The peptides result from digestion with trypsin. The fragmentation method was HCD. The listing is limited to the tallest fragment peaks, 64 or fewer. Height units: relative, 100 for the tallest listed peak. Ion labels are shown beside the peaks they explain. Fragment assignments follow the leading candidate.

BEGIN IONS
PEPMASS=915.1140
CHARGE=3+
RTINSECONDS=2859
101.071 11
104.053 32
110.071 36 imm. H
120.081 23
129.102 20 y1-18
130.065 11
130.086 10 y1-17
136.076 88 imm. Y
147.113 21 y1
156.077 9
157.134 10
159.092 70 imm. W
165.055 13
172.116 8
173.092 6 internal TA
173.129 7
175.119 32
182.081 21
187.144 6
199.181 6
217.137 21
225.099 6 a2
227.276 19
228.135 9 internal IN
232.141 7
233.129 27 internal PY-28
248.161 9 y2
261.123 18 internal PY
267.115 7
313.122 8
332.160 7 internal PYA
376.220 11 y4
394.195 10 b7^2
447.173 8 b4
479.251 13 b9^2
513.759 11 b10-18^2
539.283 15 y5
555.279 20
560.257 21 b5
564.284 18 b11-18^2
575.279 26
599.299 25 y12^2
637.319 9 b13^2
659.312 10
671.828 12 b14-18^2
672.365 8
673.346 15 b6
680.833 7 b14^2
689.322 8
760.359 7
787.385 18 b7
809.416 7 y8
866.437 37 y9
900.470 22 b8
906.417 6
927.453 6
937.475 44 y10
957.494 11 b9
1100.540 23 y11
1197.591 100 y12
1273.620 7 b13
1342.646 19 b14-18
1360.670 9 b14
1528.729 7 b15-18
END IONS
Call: N(+0.98)HGHIINIGSTAGSWPYAGGNVYGATK 98%
Mods: deamidation on N1 | Molecular formula: C122H179N35O38 | Precursor mass error: +1.9 ppm | Matched intensity: 70% | Cleavages seen: 17 of 26 | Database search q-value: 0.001